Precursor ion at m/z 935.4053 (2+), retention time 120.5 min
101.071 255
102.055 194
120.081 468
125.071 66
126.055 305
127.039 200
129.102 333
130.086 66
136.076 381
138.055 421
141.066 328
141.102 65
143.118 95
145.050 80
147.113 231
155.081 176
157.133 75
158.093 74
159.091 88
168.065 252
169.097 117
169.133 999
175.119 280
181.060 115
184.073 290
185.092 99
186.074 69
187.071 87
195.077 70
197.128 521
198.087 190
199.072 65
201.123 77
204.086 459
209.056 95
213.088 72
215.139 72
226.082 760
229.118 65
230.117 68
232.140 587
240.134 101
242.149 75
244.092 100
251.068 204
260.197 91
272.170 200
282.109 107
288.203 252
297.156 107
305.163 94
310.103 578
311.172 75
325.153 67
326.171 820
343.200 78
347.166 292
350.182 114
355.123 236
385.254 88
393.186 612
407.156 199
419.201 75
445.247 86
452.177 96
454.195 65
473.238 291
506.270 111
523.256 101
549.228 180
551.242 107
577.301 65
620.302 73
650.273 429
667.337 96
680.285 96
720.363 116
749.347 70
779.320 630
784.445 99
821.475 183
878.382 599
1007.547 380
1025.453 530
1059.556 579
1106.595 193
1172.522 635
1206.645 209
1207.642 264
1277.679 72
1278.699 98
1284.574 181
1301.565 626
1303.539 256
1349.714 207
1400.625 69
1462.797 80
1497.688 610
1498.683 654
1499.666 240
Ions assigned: imm(E) at 102.055, imm(F) at 120.081, y1-NH3 at 158.093, y1 at 175.119, b2-H2O at 226.082, y2 at 232.140, b2 at 244.092, internal EPV at 326.171, y3 at 347.166, b3-H2O at 355.123, b4-H2O at 452.177, internal PVEF at 473.238, internal VEFF at 523.256, y5 at 549.228, b5-H2O at 551.242, y6 at 650.273, b6-H2O at 680.285, y13++ at 749.347, y7 at 779.320, y8 at 878.382, y9 at 1025.453, y10 at 1172.522, y11 at 1301.565, y12 at 1400.625, y13 at 1497.688, y13 M+1 at 1498.683
Possible sequences:
  E[Carbamidomethyl]GEPVEFFVETSDDGR	0.50
  [Carbamidomethyl]-EGEPVEFFVETSDDGR	0.35
  something unlisted	0.15
Protein: CSD domain-containing protein (D9Q98_000111, A0A9D4TXJ4) | Position in protein: 47-62 | Species: Chlorella vulgaris | Precursor neutral mass: 1868.796 Da

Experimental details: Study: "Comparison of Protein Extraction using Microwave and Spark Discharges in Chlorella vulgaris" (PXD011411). organism=Chlorella vulgaris. The protease here was trypsin. Instrument: Q Exactive, HCD.